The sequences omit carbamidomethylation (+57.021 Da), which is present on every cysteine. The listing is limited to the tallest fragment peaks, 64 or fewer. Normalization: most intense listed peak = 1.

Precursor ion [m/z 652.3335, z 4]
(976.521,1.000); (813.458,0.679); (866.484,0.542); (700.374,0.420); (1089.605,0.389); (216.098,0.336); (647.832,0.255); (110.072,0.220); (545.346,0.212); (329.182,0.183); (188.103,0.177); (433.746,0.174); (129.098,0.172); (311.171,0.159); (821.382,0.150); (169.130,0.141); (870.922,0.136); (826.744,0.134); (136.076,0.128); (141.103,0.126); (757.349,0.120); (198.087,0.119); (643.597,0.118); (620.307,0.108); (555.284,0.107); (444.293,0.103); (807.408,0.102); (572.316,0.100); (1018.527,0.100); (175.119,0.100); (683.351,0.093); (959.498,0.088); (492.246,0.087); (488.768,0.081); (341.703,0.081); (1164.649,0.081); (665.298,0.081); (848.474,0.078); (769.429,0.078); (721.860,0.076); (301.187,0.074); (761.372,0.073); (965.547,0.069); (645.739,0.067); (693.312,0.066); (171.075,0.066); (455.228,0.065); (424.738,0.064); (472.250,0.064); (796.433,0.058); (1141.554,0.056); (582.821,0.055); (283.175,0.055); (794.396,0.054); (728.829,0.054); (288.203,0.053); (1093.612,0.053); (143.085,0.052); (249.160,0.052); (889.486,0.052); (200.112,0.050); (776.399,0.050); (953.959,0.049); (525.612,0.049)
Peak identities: nothing assigned
What it could be: not identified
Observed mass: 2605.305 Da

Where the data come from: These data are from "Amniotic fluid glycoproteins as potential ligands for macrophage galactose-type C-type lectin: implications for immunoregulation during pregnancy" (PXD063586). Sample species: Homo sapiens. Sample details: material: amniotic fluid. Protein digestion was performed with trypsin. Instrument of acquisition: Orbitrap Exploris 480.